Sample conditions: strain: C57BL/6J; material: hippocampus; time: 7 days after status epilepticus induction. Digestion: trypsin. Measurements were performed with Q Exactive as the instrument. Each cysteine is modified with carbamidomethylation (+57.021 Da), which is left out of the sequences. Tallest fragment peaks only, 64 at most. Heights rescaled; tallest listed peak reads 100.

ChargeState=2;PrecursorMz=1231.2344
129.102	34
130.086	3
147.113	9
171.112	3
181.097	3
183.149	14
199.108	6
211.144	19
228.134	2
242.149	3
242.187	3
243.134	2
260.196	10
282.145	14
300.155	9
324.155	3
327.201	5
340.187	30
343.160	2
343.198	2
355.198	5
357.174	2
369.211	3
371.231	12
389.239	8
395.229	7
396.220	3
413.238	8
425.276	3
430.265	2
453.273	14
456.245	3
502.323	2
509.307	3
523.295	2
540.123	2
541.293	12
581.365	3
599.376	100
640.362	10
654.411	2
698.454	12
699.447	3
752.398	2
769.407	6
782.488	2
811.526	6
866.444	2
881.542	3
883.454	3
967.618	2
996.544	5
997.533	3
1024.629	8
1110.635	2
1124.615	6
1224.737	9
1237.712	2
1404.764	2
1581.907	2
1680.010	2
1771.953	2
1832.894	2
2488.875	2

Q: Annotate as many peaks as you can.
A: 147.113 y(1), 260.196 y(2), 389.239 y(3), 502.323 y(4), 599.376 y(5), 698.454 y(6), 811.526 y(7), 967.618 y(9), 1024.629 y(10), 1224.737 y(12), 1680.010 y(16), 1110.635 y(21)^2, 242.187 b(2), 654.411 b(6), 782.488 b(7), 881.542 b(8), 1124.615 b(10), 1237.712 b(11), 129.102 y(1)-H2O, 130.086 y(1)-NH3, 371.231 y(3)-H2O, 581.365 y(5)-H2O, 171.112 internal IG, 181.097 internal PT-H2O, 183.149 internal PL-CO, 199.108 internal PT, 211.144 internal PL, 228.134 internal QV, 242.149 internal LQ, 243.134 internal LE, 282.145 internal PTT-H2O, 300.155 internal PTT, 327.201 internal KPT, 340.187 internal PLE, 343.160 internal VEN, 343.198 internal TLQ, 357.174 internal QVE, 413.238 internal PTTL, 453.273 internal PLEL, 456.245 internal VENI, 541.293 internal PTTLQ, 640.362 internal PTTLQV

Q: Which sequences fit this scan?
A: IKPTTLQVENISIGGVLVPLELK
Probability correct: 99%

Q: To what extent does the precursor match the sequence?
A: Calculation gives m/z 1231.2356, hence an error of -1.0 ppm.

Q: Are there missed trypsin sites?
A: Zero missed sites.

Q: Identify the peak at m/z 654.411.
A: It is b(6) at m/z 654.411: the first 6 residues (IKPTTL), charge 1+.

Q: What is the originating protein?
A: CB1 cannabinoid receptor-interacting protein 1 (Cnrip1, Q5M8N0), residues 52 to 74.